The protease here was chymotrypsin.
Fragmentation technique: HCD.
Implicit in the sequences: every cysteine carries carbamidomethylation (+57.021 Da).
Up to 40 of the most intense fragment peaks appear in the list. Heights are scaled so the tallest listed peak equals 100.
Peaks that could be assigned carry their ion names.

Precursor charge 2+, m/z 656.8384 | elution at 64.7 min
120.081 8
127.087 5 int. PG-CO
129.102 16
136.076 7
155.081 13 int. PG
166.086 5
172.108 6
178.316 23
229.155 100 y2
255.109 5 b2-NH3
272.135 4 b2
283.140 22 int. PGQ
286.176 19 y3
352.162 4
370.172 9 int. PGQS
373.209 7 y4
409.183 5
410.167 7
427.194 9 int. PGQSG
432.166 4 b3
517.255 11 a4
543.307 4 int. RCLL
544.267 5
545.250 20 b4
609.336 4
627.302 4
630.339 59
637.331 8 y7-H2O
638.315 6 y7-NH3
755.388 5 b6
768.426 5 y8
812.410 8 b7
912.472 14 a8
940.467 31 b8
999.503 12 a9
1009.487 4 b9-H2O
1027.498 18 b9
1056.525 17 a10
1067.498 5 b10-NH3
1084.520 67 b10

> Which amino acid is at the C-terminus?
Leucine or isoleucine, L/I.

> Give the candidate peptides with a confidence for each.
DRCLLPGQSGPL (0.99)

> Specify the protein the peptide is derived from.
IgGFc-binding protein (FCGBP, Q9Y6R7), residues 1094 to 1105.

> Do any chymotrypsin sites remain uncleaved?
1; cleavage was missed after L4.

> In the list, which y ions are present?
y2, y3, y4 and y8.